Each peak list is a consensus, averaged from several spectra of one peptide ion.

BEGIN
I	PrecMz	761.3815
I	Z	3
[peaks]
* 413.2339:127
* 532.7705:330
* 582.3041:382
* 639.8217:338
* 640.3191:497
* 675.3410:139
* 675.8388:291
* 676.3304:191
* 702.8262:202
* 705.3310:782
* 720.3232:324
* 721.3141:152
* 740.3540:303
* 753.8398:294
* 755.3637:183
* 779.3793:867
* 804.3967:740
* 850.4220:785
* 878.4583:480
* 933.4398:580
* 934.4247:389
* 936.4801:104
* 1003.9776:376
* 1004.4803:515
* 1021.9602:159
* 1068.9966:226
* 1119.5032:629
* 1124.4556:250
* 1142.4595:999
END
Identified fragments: [(532.7705, "b(9)++"), (582.3041, "b(10)++"), (639.8217, "b(11)++"), (640.3191, "b(11)++ isotope"), (675.3410, "b(12)++"), (676.3304, "b(6)-H2O"), (702.8262, "y(12)++"), (705.3310, "y(6)"), (755.3637, "precursor-H2O+++"), (804.3967, "y(7)"), (878.4583, "b(8)"), (933.4398, "y(8)"), (1003.9776, "b(18)++"), (1004.4803, "y(9)"), (1068.9966, "y(19)-NH3++"), (1119.5032, "y(10)")]
ID: KLGEHEIAWVDAEVGKEDEK
Probability correct: 90%
Alternatives: nothing close
Mods: none
Formula: C100H156N26O35

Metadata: The material is from Zea mays. Spectra were acquired by CID fragmentation.